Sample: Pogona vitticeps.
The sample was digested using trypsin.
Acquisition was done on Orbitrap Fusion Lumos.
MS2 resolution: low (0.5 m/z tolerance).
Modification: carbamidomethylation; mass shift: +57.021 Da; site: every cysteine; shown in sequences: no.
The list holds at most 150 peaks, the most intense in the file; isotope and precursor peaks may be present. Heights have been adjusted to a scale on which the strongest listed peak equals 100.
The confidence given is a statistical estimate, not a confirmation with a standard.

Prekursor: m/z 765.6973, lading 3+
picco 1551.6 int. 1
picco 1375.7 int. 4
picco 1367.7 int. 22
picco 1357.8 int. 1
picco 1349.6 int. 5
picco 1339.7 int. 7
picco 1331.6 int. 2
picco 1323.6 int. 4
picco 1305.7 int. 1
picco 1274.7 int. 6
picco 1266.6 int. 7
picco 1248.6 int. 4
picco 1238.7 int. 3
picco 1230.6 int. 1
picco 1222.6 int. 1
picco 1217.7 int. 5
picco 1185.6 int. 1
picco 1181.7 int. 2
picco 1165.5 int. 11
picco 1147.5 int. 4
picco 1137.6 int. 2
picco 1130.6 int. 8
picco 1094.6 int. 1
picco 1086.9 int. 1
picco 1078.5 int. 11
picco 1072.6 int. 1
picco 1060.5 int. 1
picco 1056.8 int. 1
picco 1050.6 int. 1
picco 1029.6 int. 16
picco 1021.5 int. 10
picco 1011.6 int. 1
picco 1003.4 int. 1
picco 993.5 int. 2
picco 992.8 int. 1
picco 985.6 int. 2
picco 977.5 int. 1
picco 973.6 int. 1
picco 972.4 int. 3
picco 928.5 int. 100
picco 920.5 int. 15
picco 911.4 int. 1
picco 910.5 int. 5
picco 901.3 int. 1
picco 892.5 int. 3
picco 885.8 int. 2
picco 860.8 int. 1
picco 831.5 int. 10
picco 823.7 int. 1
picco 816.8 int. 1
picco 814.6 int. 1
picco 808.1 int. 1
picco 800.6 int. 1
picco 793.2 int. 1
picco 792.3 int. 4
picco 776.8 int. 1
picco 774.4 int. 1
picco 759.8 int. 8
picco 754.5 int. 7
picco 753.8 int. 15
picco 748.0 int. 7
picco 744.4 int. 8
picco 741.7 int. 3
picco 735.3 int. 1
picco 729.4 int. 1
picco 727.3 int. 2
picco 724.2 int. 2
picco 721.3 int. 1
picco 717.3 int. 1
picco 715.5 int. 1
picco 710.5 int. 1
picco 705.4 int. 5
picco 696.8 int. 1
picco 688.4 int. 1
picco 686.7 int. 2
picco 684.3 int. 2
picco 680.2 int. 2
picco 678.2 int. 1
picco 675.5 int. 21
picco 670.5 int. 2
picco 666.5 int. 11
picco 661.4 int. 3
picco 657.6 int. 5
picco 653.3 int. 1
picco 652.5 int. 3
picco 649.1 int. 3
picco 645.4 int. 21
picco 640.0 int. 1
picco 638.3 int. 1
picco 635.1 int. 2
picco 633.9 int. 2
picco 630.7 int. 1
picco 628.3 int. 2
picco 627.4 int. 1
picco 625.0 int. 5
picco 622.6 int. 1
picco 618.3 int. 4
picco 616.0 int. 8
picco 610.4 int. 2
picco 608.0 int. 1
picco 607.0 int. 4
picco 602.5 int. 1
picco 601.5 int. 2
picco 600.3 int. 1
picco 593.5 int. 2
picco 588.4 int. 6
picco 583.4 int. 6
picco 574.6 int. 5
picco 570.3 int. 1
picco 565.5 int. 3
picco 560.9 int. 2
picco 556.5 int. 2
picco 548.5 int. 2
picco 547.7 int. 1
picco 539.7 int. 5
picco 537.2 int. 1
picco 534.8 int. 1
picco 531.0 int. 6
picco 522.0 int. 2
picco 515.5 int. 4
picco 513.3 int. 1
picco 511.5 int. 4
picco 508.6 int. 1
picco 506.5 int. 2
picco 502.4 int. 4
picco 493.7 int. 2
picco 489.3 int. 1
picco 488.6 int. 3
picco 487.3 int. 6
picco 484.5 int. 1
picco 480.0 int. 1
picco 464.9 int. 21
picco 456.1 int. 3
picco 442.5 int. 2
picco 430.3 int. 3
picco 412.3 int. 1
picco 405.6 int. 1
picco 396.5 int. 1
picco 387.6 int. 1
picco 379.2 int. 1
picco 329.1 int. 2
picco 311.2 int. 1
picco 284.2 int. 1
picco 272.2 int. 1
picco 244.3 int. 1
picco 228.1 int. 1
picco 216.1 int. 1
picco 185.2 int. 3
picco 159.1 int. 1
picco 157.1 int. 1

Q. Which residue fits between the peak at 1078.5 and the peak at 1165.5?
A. It works out to 87.0, which fits serine (S) (residue mass 87.0).

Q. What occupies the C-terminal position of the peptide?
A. Arginine (R).

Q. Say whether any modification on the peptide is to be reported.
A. Nope.

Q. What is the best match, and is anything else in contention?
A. SRTGSESSQTGSTTPSVGTGPTGR
Posterior probability: 99%
Also possible: nothing close

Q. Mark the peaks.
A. y4+ 430.3; y10++ 464.9; y5+ 487.3; b10++ 511.5; y11++ 515.5; b11++ 539.7; b12++ 583.4; y6+ 588.4; b6+ 618.3; y7-NH3+ 628.3; y7+ 645.4; b14-H2O++ 675.5; b7+ 705.4; y8+ 744.4; b8+ 792.3; b8+ M+1 793.2; y9+ 831.5; a9+ 892.5; y10-H2O+ 910.5; y10-H2O+ M+1 911.4; b9+ 920.5; y10+ 928.5; a10+ 993.5; b10+ 1021.5; y11+ 1029.6; b11+ 1078.5; y12+ 1130.6; b12-H2O+ 1147.5; b12+ 1165.5; y13+ 1217.7; b13-H2O+ 1248.6; b13+ 1266.6; y14+ 1274.7; b14-H2O+ 1349.6; b14+ 1367.7; y15+ 1375.7